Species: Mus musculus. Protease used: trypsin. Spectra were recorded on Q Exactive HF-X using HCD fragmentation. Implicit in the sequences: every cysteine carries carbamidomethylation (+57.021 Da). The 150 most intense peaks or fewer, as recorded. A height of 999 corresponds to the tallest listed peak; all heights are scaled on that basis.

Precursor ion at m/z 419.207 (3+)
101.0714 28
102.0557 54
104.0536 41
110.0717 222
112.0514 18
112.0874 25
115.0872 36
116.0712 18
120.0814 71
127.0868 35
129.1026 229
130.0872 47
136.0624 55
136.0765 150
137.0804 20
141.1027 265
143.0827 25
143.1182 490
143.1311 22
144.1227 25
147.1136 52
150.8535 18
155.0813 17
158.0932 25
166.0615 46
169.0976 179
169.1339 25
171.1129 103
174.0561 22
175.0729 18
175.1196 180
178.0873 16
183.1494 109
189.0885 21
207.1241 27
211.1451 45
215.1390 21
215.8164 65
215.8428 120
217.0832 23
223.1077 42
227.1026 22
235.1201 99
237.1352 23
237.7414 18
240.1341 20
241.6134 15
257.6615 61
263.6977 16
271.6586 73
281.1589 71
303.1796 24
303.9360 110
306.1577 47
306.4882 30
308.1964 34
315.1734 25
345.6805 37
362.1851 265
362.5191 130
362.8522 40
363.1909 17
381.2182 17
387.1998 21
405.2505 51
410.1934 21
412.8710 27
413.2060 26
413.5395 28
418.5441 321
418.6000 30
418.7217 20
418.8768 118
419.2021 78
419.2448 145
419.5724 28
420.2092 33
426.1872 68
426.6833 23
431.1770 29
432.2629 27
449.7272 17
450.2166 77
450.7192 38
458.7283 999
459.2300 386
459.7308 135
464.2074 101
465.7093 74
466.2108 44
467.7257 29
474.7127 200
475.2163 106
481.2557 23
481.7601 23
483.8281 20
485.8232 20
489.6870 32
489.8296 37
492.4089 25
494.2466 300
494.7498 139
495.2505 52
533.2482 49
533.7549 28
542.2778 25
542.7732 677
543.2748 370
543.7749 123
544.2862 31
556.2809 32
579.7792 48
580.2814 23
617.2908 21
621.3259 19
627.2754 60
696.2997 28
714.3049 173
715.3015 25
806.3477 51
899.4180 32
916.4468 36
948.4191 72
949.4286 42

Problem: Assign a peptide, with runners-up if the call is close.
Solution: PPLPHSYSSDR
Est. probability: 99%

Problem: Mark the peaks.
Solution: 175.1196: y1+, 464.2074: y4+, 627.2754: y5+, 714.3049: y6+, 426.1872: y7++, 948.4191: y8+, 474.7127: y8++, 579.7792: y10++, 308.1964: b3+, 405.2505: b4+, 271.6586: b5++, 315.1734: b6++, 158.0932: y1-NH3+, 696.2997: y6-H2O+, 465.7093: y8-H2O++, 110.0717: imm(H), 112.0874: imm(R-NH3), 136.0765: imm(Y), 137.0804: imm(Y) iso1, 466.2108: y8-H2O++ iso1, 475.2163: y8++ iso1, 580.2814: y10++ iso1, 949.4286: y8+ iso1